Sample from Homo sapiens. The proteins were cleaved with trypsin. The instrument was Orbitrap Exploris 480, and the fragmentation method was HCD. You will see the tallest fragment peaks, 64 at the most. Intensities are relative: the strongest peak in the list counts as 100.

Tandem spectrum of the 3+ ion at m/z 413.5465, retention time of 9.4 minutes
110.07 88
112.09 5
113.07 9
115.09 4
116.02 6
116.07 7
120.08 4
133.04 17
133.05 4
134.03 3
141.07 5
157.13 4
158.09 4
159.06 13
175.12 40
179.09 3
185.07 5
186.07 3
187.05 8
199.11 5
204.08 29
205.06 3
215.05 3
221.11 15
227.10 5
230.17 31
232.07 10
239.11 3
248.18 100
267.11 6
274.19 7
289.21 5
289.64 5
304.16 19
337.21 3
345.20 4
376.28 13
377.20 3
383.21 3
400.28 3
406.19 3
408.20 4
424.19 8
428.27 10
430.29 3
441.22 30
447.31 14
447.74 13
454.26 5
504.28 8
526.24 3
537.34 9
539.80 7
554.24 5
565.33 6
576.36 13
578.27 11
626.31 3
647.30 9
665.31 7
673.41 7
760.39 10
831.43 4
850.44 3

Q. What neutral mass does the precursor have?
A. Applying (m/z − 1.00728) × 3 yields 1237.618 Da.

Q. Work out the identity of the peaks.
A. 175.12: y1 +R, 304.16: y2 +E, 441.22: y3 +H, 221.11: y3 2+, 578.27: y4 +H, 289.64: y4 2+, 665.31: y5 +S, 158.09: y1-NH3, 424.19: y3-NH3, 647.30: y5-H2O, 760.39: y6-H2O, 831.43: y7-H2O, 110.07: Imm-H, 112.09: Imm-R-NH3, 133.04: Imm-C(cam), 230.17: tag ion

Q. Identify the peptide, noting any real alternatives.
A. (tmt)-C(cam)ALSHHER
Certainty: 0.98